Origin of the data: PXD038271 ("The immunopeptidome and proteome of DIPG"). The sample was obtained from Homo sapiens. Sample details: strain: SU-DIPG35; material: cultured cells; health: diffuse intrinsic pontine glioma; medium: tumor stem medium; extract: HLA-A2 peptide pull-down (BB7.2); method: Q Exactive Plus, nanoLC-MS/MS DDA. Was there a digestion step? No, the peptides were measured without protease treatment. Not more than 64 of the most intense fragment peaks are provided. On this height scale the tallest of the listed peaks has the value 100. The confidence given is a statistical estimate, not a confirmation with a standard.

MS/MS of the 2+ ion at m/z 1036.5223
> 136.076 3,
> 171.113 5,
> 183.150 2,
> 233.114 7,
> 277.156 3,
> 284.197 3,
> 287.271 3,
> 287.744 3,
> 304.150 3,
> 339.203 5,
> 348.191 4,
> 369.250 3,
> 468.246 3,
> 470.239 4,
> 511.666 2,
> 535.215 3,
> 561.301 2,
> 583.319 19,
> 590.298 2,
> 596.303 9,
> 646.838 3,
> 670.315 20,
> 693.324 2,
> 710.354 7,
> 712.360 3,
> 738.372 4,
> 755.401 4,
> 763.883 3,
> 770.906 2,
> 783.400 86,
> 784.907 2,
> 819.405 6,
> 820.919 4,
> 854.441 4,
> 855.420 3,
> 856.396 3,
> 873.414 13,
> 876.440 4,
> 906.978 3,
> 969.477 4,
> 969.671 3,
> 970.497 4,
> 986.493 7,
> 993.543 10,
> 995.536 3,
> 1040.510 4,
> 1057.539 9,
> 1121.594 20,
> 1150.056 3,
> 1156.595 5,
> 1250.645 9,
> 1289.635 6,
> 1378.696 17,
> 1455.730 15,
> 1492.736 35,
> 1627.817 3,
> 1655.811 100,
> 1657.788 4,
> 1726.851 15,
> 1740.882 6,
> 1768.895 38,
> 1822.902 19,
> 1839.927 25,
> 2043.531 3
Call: AEPRSEIPLQEQNYLAVD - firm
Mods: none
Elemental formula: C90H142N24O32
Explained intensity: 76%
Bonds covered: 10 of 17
Protein: Protein NOXP20 (FAM114A1, Q8IWE2)
Protein positions: 102-119
Species: Homo sapiens
Stretches of unproven order: A1-E6, P8-L9, V17-D18
Fragment assignments:
* 136.076 = imm. Y
* 171.113 = int AV
* 233.114 = y2
* 277.156 = int YL
* 284.197 = int LAV
* 304.150 = y3
* 339.203 = int PLQ
* 348.191 = int YLA
* 468.246 = int PLQE
* 470.239 = int EPRS
* 535.215 = int EQNY
* 561.301 = b10++
* 583.319 = int PRSEI
* 596.303 = int PLQEQ
* 670.315 = b6
* 755.401 = a7
* 783.400 = b7
* 819.405 = b14-H2O++
* 876.440 = b15-NH3++
* 993.543 = b9
* 1121.594 = b10
* 1250.645 = b11
* 1289.635 = y11
* 1378.696 = b12
* 1492.736 = b13
* 1627.817 = a14
* 1655.811 = b14
* 1740.882 = a15
* 1768.895 = b15
* 1822.902 = b16-NH3
* 1839.927 = b16